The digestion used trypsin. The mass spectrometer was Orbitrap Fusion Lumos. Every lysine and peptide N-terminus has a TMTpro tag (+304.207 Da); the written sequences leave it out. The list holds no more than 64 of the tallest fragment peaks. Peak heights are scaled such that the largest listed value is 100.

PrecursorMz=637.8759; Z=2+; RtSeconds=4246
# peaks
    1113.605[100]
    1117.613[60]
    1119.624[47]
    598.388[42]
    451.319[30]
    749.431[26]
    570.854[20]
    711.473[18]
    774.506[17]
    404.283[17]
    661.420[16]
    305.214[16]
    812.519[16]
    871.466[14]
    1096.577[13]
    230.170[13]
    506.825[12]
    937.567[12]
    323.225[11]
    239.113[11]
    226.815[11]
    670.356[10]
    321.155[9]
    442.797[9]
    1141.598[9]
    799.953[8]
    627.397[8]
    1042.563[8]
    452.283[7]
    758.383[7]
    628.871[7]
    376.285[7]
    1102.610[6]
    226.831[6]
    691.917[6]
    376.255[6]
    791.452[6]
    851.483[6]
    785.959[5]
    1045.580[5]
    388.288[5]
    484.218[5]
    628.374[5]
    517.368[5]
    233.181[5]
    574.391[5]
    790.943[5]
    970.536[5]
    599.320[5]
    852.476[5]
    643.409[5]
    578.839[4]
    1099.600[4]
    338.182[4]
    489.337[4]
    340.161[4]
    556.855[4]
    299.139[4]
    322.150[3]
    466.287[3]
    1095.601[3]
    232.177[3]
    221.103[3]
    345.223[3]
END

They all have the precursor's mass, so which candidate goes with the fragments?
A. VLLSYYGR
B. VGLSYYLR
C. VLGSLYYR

C = VLGSLYYR. Matching b and y ions: 4 for A, 4 for B and 9 for C.

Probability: 0.99
Fragment matches:
338.182	y2
758.383	y6
871.466	y7
404.283	b1
517.368	b2
574.391	b3
661.420	b4
774.506	b5
937.567	b6
321.155	y2-NH3
484.218	y3-NH3
643.409	b4-H2O
376.285	a1
628.871	prec-H2O++
305.214	intact tag